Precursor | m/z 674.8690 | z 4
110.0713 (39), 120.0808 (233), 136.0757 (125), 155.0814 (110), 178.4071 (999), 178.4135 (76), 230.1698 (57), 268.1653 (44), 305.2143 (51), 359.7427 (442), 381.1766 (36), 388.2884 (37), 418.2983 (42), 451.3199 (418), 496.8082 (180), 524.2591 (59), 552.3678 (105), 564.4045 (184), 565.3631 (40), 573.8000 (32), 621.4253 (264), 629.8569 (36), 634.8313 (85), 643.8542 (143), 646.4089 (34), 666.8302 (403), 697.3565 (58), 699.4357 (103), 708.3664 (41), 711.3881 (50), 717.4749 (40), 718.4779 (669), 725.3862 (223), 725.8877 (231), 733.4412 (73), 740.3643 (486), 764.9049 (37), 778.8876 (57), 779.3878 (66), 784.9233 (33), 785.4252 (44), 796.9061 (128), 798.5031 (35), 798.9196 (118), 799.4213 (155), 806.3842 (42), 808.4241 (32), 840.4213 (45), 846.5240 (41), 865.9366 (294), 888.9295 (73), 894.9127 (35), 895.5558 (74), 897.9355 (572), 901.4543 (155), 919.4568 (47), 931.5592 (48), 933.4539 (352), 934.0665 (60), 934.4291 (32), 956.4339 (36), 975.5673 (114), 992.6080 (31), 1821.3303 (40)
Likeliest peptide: [TMTpro]-QRPPSEM[Oxidation]ADFLSDAIPGLK[TMTpro] - 95%
Formula: C107[13C]14H196N26[15N]4O36S
Calculated monoisotopic mass: 2695.4500 Da
Share of listed intensity explained: 50%
Cleavages seen: 11 of 18
Protein: TBC1 domain family member 15 (TBC1D15, Q8TC07)
Neutral mass: 2695.447 Da
Explained peaks:
110.0713 39 none
120.0808 233 imm. F
136.0757 125 none
155.0814 110 int(PG)
178.4071 999 none
178.4135 76 none
230.1698 57 none
268.1653 44 int(IPG)
305.2143 51 whole tag
359.7427 442 y4++
381.1766 36 none
388.2884 37 none
418.2983 42 none
451.3199 418 y1+
496.8082 180 none
524.2591 59 none
552.3678 105 none
564.4045 184 y2+
565.3631 40 none
573.8000 32 b7++
621.4253 264 y3+
629.8569 36 none
634.8313 85 none
643.8542 143 none
646.4089 34 none
666.8302 403 b9++
697.3565 58 none
699.4357 103 none
708.3664 41 none
711.3881 50 none
717.4749 40 none
718.4779 669 y4+
725.3862 223 none
725.8877 231 none
733.4412 73 none
740.3643 486 b10++
764.9049 37 none
778.8876 57 none
779.3878 66 none
784.9233 33 none
785.4252 44 none
796.9061 128 b11++
798.5031 35 none
798.9196 118 none
799.4213 155 none
806.3842 42 none
808.4241 32 none
840.4213 45 b12++
846.5240 41 none
865.9366 294 none
888.9295 73 b13-H2O++
894.9127 35 none
895.5558 74 none
897.9355 572 b13++
901.4543 155 none
919.4568 47 none
931.5592 48 none
933.4539 352 b14++
934.0665 60 none
934.4291 32 none
956.4339 36 none
975.5673 114 none
992.6080 31 none
1821.3303 40 none

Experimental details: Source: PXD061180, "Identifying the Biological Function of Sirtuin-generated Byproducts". Source species: Homo sapiens. Sample details: strain: HCT116; material: cell lysate; extract: soluble fraction after 48-58 °C heat gradient; multiplexed treatments: water control, O-acetyl-ADP-ribose, ADP-ribose, nicotinamide, NAD, AMP (1 mM each). Protease used: trypsin. MS instrument: Orbitrap Fusion Lumos | fragmentation: HCD.